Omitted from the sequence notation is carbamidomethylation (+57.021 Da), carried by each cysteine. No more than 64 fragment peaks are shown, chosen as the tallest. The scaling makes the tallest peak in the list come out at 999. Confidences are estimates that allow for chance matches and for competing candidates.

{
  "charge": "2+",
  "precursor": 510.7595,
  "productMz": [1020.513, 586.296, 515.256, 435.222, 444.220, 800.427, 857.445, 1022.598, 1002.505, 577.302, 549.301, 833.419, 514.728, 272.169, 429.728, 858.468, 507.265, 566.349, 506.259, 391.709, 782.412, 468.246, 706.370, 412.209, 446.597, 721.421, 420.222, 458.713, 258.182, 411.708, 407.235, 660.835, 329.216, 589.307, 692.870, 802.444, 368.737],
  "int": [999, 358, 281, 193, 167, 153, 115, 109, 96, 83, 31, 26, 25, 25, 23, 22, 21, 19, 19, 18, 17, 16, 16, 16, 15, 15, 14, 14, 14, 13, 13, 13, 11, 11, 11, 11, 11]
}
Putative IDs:
1. YGK[+86.0368]AAPGDR, probability 0.90
PTMs: hydroxyisobutyrylation on K3
Monoisotopic mass: 1019.5036 Da
Backbone bonds with an ion: 5 of 8
From protein: Triokinase/FMN cyclase (Tkfc, Q8VC30)
Precursor neutral mass: 1019.504 Da
Marked peaks: 1020.513 (p), 586.296 (y6), 515.256 (y5), 435.222 (b3), 444.220 (y4), 800.427 (y7), 857.445 (y8), 577.302 (b5), 549.301 (a5), 506.259 (b4), 391.709 (y7-H2O²⁺), 782.412 (y7-H2O), 420.222 (y8-H2O²⁺)

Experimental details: Sample origin: Mus musculus. Sample conditions: material: kidney. Enzyme used for proteolysis: trypsin. The measurements were made on timsTOF Pro. Fragment peaks have been charge-reduced to 1+ wherever their charge could be determined.